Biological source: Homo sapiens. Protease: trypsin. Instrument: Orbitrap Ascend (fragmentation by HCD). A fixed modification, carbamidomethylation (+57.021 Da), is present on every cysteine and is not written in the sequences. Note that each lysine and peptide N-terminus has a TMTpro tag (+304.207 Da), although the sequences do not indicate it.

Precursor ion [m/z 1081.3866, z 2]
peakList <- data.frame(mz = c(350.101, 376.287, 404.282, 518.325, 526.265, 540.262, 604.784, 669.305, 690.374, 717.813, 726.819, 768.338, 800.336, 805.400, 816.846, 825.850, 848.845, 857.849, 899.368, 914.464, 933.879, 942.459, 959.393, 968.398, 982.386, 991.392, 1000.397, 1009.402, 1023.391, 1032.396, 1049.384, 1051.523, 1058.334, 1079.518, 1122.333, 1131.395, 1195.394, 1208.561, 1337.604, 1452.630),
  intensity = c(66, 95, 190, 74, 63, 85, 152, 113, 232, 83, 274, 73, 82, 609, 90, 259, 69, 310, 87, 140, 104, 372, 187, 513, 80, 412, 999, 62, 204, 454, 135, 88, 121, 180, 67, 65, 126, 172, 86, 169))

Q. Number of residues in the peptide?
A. Its length is 15 residues.

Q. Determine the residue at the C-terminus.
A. It is aspartate (D).

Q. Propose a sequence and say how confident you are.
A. VNGDDHHEEDM(ox)DM(ox)S(ph)D
Probability correct: 0.99

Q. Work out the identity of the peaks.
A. 350.101 (y3-H3PO4), 376.287 (a1), 404.282 (b1), 518.325 (b2), 540.262 (b7²⁺), 604.784 (b8²⁺), 669.305 (b9²⁺), 690.374 (b4), 717.813 (b10-H2O²⁺), 726.819 (b10²⁺), 800.336 (b11²⁺), 805.400 (b5), 848.845 (b12-H2O²⁺), 857.849 (b12²⁺), 914.464 (a6), 942.459 (b6), 1032.396 (prec-H3PO4²⁺), 1049.384 (prec-CH4SO²⁺), 1051.523 (a7), 1079.518 (b7), 1122.333 (y9-H3PO4), 1208.561 (b8), 1337.604 (b9), 1452.630 (b10)

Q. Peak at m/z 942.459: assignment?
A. The signal at m/z 942.459 corresponds to b6, namely the first 6 residues (VNGDDH), charge 1+.

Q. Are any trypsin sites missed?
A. The peptide contains none.